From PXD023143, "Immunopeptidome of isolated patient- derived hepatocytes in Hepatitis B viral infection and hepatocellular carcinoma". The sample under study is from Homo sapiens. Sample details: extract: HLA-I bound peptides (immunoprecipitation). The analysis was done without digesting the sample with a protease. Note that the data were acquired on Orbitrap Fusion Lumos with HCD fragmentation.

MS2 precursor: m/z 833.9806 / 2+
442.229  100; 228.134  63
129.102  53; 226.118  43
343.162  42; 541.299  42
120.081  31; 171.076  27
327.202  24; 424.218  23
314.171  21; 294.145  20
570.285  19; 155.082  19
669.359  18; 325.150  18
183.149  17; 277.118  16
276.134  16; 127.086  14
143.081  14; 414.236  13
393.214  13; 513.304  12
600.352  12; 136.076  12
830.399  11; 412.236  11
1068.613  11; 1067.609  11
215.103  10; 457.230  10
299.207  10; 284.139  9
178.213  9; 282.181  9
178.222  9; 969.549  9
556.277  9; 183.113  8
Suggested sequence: VLDELKVAQAPWKAV
Probability correct: 60%
Competing matches: n/a
Precursor neutral mass: 1665.947 Da
Annotated peaks:
600.352 → y5
1068.613 → b10 M+1
1067.609 → b10
457.230 → b4
299.207 → y3-H2O
969.549 → y9